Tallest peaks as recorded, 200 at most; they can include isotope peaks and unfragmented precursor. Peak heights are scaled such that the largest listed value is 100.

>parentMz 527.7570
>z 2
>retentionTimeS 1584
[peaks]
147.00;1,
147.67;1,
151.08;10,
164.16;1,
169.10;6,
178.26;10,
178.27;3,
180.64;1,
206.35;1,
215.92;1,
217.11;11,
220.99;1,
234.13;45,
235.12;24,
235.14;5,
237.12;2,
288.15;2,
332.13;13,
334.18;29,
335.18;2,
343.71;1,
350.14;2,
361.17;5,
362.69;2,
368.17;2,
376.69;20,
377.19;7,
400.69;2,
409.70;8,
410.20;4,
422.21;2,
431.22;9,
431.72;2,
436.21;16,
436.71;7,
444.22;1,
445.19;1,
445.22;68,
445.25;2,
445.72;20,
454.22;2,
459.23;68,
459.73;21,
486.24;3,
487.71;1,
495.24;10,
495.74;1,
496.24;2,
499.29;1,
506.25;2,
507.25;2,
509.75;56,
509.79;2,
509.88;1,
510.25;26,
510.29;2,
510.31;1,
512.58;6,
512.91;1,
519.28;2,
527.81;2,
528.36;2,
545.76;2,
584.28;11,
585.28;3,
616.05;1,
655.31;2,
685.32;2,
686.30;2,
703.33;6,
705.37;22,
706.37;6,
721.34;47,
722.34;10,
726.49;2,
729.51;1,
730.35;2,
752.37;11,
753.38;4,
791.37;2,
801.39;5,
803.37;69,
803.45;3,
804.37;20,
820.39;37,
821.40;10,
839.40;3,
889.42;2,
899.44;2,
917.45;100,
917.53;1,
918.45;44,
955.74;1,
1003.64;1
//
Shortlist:
1) HPDRSQPAF (confidence 0.99)
Modifications: none
Chemical formula: C46H67N15O14
Share of listed intensity explained: 70%
Bonds covered: 7 of 8
Protein match: Cyclic AMP-dependent transcription factor ATF-6 beta (ATF6B, Q99941)
Residues: 573-581
Species: Homo sapiens
Peak annotations: 917.45 -> y(8); 803.37 -> y(7)-NH3; 459.23 -> y(8)^2; 445.22 -> b(8)^2; 721.34 -> b(6); 918.45 -> y(8) isotope; 820.39 -> y(7); 334.18 -> y(3); 235.12 -> b(2); 705.37 -> y(6); 459.73 -> y(8)^2 isotope; 804.37 -> y(7)-NH3 isotope; 445.72 -> b(8)^2 isotope; 436.21 -> b(8)-H2O^2; 332.13 -> b(3)-H2O; 584.28 -> internal-PDRSQ; 217.11 -> b(2)-H2O; 821.40 -> y(7) isotope; 722.34 -> b(6) isotope; 409.70 -> b(7)^2; 436.71 -> b(8)-H2O^2 isotope; 706.37 -> y(6) isotope; 703.33 -> b(6)-H2O; 169.10 -> internal-PA; 361.17 -> b(6)^2; 410.20 -> b(7)^2 isotope; 585.28 -> internal-PDRSQ isotope; 350.14 -> b(3); 335.18 -> y(3) isotope; 899.44 -> y(8)-H2O; 506.25 -> b(4); 400.69 -> b(7)-H2O^2; 237.12 -> y(2); 889.42 -> b(8); 444.22 -> y(4)-H2O

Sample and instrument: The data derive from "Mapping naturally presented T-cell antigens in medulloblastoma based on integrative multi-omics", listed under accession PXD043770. The material is from Homo sapiens. The sample: material: brain tumor tissue; clinical group: medulloblastoma; extract: HLA class I immunoprecipitation (W6/32). Digestion protocol: none (no protease). Peptides were fragmented with CID and the spectra were recorded on Orbitrap Fusion Lumos.